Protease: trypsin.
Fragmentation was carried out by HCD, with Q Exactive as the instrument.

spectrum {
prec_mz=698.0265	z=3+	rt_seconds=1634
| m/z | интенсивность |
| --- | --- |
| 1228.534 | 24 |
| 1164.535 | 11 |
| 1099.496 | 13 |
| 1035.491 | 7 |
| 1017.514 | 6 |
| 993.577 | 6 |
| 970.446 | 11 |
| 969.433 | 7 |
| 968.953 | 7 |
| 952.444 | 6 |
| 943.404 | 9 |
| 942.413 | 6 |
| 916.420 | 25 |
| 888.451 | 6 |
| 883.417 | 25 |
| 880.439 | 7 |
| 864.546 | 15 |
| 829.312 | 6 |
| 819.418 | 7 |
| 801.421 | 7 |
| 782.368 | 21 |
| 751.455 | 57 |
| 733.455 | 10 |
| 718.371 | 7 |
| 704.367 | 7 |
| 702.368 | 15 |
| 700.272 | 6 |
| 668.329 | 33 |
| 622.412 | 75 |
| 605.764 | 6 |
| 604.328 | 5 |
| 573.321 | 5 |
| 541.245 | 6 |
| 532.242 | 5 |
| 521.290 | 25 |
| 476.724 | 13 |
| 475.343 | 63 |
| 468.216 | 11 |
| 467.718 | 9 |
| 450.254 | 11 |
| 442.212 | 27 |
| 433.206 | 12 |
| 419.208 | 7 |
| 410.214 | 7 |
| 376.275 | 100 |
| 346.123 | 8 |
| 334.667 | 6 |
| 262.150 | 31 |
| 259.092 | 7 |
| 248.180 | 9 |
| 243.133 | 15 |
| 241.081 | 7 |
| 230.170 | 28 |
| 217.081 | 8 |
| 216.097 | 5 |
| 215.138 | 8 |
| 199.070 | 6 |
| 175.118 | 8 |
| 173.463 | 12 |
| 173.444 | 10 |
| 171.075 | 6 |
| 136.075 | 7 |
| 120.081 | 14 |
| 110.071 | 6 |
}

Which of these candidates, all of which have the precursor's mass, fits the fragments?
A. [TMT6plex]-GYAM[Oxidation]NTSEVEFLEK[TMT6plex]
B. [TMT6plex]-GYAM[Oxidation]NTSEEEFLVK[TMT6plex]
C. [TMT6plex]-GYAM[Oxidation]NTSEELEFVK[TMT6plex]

(C)
b and y ion matches: 9 for A, 12 for B and 14 for C.

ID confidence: 99%
Ion assignments: 376.275: y1; 475.343: y2; 622.412: y3; 751.455: y4; 864.546: y5; 993.577: y6; 450.254: b2; 521.290: b3; 668.329: b4; 782.368: b5; 883.417: b6; 970.446: b7; 1099.496: b8; 1228.534: b9; 704.367: y10-NH3++; 604.328: b4-CH4SO; 718.371: b5-CH4SO; 819.418: b6-CH4SO; 952.444: b7-H2O; 1035.491: b8-CH4SO; 1164.535: b9-CH4SO; 199.070: internal SE-H2O; 215.138: internal EL-CO; 216.097: internal NT; 217.081: internal SE; 241.081: internal EE-H2O; 243.133: internal EL; 259.092: internal EE; 346.123: internal SEE; 120.081: imm F; 136.075: imm Y; 230.170: tag ion